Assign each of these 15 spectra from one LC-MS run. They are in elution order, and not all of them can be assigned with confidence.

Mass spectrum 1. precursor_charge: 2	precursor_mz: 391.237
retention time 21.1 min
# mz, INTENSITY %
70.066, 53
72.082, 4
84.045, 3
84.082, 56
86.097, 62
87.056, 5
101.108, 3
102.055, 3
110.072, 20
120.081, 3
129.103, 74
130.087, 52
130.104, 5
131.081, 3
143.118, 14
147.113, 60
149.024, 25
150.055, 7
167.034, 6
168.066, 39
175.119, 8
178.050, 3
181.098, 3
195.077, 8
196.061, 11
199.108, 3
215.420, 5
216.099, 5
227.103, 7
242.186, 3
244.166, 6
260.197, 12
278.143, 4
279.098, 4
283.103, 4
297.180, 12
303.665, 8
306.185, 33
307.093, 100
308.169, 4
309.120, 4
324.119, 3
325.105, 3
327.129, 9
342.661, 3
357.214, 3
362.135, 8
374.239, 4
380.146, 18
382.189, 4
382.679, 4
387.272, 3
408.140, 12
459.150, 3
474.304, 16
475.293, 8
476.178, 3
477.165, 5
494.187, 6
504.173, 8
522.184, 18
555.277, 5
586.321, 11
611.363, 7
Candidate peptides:
1. AVHSVLR	unlikely, 35%
2. something unlisted	likely, 65%
Peak assignments:
72.082 → Imm-V
86.097 → Imm-L/I
110.072 → Imm-H
143.118 → a2
175.119 → y1
297.180 → y5-18^2
306.185 → y5^2
308.169 → b3
387.272 → y3
474.304 → y4
611.363 → y5

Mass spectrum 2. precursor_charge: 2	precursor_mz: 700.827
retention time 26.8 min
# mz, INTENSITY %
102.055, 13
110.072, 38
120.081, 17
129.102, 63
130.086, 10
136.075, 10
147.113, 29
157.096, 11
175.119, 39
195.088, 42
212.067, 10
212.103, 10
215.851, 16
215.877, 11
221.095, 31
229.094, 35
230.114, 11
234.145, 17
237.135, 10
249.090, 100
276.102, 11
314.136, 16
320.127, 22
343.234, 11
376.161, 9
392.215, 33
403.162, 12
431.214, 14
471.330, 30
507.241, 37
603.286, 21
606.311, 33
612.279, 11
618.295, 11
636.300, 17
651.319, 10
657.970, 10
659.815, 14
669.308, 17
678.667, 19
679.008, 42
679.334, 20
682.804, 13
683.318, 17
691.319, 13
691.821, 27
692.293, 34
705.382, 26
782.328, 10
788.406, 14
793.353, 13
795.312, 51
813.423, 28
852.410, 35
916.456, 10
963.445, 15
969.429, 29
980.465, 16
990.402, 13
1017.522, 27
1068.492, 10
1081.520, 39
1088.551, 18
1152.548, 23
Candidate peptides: no peptide assigned

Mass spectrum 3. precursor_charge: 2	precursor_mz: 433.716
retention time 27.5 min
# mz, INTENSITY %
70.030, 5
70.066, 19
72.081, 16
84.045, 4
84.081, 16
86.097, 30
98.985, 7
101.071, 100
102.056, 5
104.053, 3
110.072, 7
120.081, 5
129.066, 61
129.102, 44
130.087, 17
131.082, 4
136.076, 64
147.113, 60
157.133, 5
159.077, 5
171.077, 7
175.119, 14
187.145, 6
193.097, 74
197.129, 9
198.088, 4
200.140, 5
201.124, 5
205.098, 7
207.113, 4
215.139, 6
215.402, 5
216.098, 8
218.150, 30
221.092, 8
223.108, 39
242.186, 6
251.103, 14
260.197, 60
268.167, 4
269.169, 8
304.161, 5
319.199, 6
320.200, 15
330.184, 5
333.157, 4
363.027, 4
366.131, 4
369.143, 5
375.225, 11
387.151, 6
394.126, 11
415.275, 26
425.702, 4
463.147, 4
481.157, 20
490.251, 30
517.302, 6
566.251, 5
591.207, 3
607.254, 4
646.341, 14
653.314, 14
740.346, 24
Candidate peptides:
1. GYEEQLK	possible, 55%
2. something unlisted	possible, 45%
Peak assignments:
84.045 → Imm-E-18
84.081 → Imm-K-17
86.097 → Imm-L/I
101.071 → Imm-Q
102.056 → Imm-E
129.102 → y1-18
130.087 → y1-17
136.076 → Imm-Y
147.113 → y1
193.097 → a2
221.092 → b2
242.186 → y2-18
260.197 → y2
369.143 → internal EEQ-18
387.151 → internal EEQ
517.302 → y4
646.341 → y5

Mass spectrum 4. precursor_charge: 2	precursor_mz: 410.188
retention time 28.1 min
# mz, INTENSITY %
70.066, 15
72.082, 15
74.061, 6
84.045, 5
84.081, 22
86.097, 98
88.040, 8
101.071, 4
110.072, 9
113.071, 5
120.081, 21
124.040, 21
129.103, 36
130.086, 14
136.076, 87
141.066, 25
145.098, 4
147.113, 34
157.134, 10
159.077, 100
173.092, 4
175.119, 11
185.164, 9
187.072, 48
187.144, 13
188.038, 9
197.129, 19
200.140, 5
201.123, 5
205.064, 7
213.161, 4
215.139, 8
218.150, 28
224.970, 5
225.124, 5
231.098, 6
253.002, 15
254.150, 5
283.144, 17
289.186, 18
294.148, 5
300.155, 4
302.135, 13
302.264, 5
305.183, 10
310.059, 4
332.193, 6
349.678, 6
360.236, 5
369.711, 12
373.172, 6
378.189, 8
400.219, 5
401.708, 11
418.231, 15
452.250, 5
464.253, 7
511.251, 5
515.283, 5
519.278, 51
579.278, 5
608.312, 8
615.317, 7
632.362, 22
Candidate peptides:
1. GM(ox)YFSAK	probable, 90%
Mods: oxidation on M2 | Molecular formula: C37H54N8O11S | Share of listed intensity explained: 31% | Order not shown by the fragments: G1-M2
Peak assignments:
84.081 → Imm-K-17
120.081 → Imm-F
129.103 → y1-18
130.086 → y1-17
136.076 → Imm-Y
141.066 → b2-64
147.113 → y1
200.140 → y2-18
201.123 → y2-17
205.064 → b2
218.150 → y2
305.183 → y3
378.189 → precursor-64^2
452.250 → y4
615.317 → y5

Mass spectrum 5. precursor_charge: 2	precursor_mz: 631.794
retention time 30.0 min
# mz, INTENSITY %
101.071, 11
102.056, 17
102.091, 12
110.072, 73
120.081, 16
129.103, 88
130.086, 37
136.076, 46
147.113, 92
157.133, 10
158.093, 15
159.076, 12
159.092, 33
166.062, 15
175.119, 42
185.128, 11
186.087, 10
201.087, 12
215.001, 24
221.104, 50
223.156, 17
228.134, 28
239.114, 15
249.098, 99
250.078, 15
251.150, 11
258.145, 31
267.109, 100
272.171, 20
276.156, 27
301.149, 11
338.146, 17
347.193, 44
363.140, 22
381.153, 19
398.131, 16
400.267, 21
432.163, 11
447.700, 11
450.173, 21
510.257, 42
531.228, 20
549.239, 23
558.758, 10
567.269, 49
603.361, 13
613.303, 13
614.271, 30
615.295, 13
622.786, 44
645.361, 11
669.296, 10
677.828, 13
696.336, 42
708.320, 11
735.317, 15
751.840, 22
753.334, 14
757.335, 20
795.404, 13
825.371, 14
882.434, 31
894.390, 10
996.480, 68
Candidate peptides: unknown

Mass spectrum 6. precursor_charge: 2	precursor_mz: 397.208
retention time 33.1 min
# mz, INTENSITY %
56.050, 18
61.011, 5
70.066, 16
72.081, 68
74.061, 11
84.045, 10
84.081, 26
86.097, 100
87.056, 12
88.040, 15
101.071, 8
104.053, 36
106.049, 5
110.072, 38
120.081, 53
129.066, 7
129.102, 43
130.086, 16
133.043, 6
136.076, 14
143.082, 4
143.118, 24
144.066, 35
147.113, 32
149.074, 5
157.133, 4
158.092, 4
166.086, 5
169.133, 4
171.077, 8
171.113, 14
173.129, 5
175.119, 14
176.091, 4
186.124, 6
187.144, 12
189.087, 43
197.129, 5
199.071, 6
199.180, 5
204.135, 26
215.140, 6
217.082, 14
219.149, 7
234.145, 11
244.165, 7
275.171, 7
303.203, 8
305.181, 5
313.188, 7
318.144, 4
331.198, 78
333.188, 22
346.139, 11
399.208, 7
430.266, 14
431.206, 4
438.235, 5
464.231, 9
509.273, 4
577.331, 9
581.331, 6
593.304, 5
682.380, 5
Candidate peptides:
1. DTFVPSK	probable, 90%
Mods: none | Molecular formula: C36H56N8O12 | Share of listed intensity explained: 46% | Order not shown by the fragments: D1-T2
Peak assignments:
70.066 → Imm-P
72.081 → Imm-V
74.061 → Imm-T
84.081 → Imm-K-17
88.040 → a1
120.081 → Imm-F
129.102 → y1-18
130.086 → y1-17
147.113 → y1
189.087 → a2
199.071 → b2-18
217.082 → b2
234.145 → y2
313.188 → y3-18
331.198 → y3
346.139 → b3-18
430.266 → y4
577.331 → y5

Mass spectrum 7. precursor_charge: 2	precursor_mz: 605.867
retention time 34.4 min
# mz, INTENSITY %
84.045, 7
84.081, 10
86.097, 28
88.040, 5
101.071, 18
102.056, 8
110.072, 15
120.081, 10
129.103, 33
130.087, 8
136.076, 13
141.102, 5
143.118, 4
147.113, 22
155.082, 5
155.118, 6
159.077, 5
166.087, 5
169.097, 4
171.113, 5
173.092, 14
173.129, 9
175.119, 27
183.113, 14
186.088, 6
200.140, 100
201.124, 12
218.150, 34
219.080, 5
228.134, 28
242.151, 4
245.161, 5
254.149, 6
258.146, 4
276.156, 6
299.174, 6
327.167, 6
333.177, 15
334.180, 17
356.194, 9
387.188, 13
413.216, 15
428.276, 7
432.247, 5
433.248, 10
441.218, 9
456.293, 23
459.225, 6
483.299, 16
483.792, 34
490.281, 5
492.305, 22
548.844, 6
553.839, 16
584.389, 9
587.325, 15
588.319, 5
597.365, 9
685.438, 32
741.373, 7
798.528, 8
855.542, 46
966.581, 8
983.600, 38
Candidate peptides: no confident match

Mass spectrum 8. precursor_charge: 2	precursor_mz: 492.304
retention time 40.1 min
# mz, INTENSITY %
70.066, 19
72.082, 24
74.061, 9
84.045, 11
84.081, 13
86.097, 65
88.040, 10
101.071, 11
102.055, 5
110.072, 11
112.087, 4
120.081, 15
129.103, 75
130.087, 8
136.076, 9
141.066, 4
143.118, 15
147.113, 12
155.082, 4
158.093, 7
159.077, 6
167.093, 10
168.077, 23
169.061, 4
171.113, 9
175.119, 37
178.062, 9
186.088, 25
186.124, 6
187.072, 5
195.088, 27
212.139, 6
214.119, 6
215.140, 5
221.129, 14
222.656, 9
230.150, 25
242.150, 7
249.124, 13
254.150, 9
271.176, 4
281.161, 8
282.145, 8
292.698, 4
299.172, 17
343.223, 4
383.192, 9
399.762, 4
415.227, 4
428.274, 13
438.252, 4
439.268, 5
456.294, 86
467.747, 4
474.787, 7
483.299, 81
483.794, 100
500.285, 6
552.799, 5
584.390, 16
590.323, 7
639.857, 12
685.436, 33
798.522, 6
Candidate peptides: unidentified

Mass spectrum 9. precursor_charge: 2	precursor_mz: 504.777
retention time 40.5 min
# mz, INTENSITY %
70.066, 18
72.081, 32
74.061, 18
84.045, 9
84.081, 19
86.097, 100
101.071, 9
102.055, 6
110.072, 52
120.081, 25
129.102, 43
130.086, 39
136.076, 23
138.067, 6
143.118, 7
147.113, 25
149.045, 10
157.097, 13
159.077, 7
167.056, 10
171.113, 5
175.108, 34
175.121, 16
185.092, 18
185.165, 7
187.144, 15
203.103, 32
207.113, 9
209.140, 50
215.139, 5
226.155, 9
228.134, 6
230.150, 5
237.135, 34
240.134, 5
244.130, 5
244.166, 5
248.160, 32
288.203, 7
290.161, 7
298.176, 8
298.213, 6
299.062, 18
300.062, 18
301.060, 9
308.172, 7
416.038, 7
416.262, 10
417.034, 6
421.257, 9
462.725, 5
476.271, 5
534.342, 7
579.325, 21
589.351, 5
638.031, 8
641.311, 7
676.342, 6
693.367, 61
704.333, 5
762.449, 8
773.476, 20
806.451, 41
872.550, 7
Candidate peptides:
1. TTINYQLR	probable, 95%
Mods: none | Molecular formula: C44H73N13O14 | Share of listed intensity explained: 38% | Order not shown by the fragments: none
Peak assignments:
74.061 → a1
84.045 → Imm-Q-17
86.097 → Imm-L/I
101.071 → Imm-Q
136.076 → Imm-Y
175.108 → a2
175.121 → y1
185.092 → b2-18
203.103 → b2
288.203 → y2
298.176 → b3-18
416.262 → y3
579.325 → y4
676.342 → y5-17
693.367 → y5
806.451 → y6
Probable second peptide in the scan: HVAILLDTK, charge 2, m/z 505.31; its peaks: y1 147.113, b2 237.135, y2 248.160, b3 308.172, b4 421.257, y4 476.271, b5 534.342, y5 589.351, b7 762.449, y7 773.476, y8 872.550

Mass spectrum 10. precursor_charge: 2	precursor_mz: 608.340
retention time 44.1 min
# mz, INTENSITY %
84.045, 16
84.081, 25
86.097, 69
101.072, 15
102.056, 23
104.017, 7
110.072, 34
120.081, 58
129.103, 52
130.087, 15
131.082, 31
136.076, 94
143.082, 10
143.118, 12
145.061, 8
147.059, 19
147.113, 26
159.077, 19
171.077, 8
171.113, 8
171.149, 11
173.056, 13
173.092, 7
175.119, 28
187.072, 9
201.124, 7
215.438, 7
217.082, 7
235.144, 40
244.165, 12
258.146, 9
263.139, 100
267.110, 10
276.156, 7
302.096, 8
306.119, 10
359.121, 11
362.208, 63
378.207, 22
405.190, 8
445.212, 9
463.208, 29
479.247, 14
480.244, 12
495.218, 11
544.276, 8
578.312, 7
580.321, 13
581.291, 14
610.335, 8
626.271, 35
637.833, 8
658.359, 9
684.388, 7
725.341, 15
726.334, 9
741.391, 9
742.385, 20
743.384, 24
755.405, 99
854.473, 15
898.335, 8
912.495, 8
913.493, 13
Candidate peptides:
1. VYVVPGGGPGSVK	probable, 85%
2. something unlisted	unlikely, 15%
Mods: none | Molecular formula: C56H90N14O16 | Share of listed intensity explained: 42% | Order not shown by the fragments: V1-Y2, G6-V12
Peak assignments:
84.081 → Imm-K-17
129.103 → y1-18
130.087 → y1-17
136.076 → Imm-Y
147.113 → y1
235.144 → a2
263.139 → b2
362.208 → b3
378.207 → y9^2
658.359 → y8
755.405 → y9
854.473 → y10

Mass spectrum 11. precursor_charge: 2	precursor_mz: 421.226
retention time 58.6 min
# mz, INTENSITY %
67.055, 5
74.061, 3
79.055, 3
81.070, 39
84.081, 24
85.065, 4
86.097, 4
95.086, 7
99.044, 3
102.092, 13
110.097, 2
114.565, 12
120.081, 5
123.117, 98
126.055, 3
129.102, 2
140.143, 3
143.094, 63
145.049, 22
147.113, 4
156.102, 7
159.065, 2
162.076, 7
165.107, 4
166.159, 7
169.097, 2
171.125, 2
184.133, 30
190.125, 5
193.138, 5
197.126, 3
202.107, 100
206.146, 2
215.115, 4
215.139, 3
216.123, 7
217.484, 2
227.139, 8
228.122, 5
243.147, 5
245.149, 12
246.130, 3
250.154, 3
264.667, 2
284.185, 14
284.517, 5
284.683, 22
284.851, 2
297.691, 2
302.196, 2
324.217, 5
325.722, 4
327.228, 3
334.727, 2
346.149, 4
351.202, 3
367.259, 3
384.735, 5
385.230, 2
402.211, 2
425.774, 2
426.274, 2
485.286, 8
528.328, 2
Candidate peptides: none found

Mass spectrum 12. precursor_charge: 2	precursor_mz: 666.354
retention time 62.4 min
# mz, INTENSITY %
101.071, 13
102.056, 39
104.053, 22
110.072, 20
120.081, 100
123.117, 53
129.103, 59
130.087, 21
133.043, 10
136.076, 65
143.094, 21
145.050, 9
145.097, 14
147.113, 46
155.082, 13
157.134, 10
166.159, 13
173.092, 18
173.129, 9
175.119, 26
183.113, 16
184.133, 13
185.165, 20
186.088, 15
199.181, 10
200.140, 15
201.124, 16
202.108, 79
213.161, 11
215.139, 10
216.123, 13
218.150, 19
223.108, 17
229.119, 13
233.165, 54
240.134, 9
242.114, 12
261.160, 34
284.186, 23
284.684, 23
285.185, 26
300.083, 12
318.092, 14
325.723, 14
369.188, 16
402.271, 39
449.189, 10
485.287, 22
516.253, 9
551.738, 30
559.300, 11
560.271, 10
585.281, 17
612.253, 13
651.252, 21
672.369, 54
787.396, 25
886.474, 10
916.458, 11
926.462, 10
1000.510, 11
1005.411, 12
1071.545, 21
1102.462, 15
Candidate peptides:
1. FLANVDPVDVSR	probable, 85%
2. something unlisted	unlikely, 15%
Mods: none | Molecular formula: C59H94N16O19 | Share of listed intensity explained: 23% | Order not shown by the fragments: F1-L2, P7-S11
Peak assignments:
120.081 → Imm-F
175.119 → y1
233.165 → a2
261.160 → b2
672.369 → y6
787.396 → y7
886.474 → y8
1000.510 → y9
1071.545 → y10

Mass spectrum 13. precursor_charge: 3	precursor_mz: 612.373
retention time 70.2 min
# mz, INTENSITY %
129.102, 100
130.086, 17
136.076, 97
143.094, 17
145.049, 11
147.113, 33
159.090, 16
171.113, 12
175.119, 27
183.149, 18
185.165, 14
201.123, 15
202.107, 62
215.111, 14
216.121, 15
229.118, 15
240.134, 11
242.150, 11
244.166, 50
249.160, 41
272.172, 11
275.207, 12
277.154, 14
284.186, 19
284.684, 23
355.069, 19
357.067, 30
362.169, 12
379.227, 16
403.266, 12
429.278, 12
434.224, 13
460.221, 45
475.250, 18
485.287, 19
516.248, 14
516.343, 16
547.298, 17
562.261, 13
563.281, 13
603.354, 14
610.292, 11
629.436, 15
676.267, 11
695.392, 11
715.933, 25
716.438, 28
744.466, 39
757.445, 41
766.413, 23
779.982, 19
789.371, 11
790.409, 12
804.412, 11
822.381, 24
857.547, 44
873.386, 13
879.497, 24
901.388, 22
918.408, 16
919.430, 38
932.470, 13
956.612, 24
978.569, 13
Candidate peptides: unidentified

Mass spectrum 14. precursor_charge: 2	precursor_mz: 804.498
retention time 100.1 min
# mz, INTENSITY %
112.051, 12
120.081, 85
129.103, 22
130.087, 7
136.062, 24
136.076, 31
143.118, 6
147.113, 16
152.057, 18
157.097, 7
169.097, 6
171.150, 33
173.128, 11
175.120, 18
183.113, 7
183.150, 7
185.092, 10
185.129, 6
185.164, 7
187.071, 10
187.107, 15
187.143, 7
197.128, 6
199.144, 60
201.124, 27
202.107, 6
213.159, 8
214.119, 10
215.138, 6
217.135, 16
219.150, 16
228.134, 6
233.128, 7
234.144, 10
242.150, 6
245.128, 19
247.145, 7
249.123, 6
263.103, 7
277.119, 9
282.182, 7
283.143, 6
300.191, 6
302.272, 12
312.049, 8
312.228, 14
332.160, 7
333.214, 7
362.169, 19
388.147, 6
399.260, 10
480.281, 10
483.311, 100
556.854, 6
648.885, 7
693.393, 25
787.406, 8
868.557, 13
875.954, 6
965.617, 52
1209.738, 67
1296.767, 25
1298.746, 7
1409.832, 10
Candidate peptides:
1. VVISPFPPLLVASLR	confident, 98%
Mods: none | Molecular formula: C78H130N18O18 | Share of listed intensity explained: 61% | Order not shown by the fragments: P8-L14
Peak assignments:
120.081 → Imm-F
157.097 → internal SP-28
171.150 → a2
173.128 → internal IS-28
175.120 → y1
183.113 → internal IS-18
185.092 → internal SP
185.164 → internal VI-28
199.144 → b2
201.124 → internal IS
213.159 → internal VI
217.135 → internal PF-28
245.128 → internal PF
282.182 → internal VIS-18
300.191 → internal VIS
312.228 → b3
332.160 → internal SPF
399.260 → b4
483.311 → y9^2
556.854 → y10^2
648.885 → y12^2
868.557 → y8
965.617 → y9
1209.738 → y11
1296.767 → y12
1409.832 → y13
Probable second peptide in the scan: VFDVTDGNIEFEVNTVDKEAGEIGGVFVSK, charge 4, m/z 804.40; its peaks: y1 147.113, y2 234.144, b2 247.145, y3 333.214, b3 362.169, y4 480.281, y7 693.393

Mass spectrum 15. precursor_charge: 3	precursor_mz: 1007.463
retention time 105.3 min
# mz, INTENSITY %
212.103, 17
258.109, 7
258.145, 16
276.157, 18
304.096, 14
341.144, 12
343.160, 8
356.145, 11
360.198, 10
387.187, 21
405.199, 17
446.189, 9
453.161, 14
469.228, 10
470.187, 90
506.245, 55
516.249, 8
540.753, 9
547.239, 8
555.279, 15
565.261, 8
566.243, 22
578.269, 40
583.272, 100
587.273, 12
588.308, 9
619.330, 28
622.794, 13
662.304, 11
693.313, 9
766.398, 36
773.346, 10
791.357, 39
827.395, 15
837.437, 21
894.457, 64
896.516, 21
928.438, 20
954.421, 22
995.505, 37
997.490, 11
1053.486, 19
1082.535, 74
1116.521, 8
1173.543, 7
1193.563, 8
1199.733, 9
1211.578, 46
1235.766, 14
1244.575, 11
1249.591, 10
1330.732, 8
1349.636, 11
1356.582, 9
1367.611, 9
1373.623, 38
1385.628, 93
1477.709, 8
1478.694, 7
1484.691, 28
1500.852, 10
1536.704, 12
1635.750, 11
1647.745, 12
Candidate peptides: no peptide assigned

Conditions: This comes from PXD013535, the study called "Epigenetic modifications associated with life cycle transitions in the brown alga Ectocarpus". Organism(s): Ectocarpus siliculosus. The sample: strain: Ec32; material: histones from isolated nuclei; extract: acid-extracted histones, SDS-PAGE gel band, protease digest. The enzyme used for digestion was trypsin. Note that the data were acquired on Q Exactive HF-X with HCD fragmentation.